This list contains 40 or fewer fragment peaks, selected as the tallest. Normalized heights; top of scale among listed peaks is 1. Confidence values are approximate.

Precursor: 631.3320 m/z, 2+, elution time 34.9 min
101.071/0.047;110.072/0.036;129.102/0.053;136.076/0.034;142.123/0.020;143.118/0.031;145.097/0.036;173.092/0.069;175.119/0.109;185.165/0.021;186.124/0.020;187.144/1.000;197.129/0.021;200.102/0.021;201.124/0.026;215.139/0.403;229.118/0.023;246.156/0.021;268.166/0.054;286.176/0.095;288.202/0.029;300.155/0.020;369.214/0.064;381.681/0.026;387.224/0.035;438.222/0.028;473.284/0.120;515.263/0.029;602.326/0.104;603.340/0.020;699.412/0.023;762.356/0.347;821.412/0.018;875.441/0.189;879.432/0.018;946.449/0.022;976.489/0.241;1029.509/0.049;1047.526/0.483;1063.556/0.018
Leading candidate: TIATLC[+57.0215]EGQIR
Conf.: very high
Competing matches: none close
Elemental formula: C52H92N16O18S; Monoisotopic mass: 1260.6496 Da; Share of listed intensity explained: 89%; Bond coverage: 8 of 10; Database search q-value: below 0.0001; Protein match: Heptaprenyl diphosphate synthase component II (HEPPP synthase subunit 2) (FRAAL1046, Q0RRV4); Position in protein: 106-116; Organism: Frankia alni; Residues the ladder does not order: T1-I2, G8-Q9
Labelled peaks:
m/z 175.119: y1
m/z 288.202: y2
m/z 473.284: y4
m/z 602.326: y5
m/z 762.356: y6
m/z 381.681: y6 2+
m/z 875.441: y7
m/z 438.222: y7 2+
m/z 976.489: y8
m/z 1047.526: y9
m/z 215.139: b2
m/z 286.176: b3
m/z 387.224: b4
m/z 1029.509: y9-H2O
m/z 515.263: y9-H2O 2+
m/z 197.129: b2-H2O
m/z 268.166: b3-H2O
m/z 369.214: b4-H2O
m/z 187.144: a2
m/z 145.097: AT-CO internal
m/z 173.092: AT internal
m/z 101.071: Imm-Q

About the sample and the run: Sample organism: Frankia alni ACN14a. Proteins briefly run into SDS-PAGE, excised as a single band, trypsin-digested; peptides analysed by nanoLC-MS/MS on a Q Exactive HF. Protease for the digest: trypsin.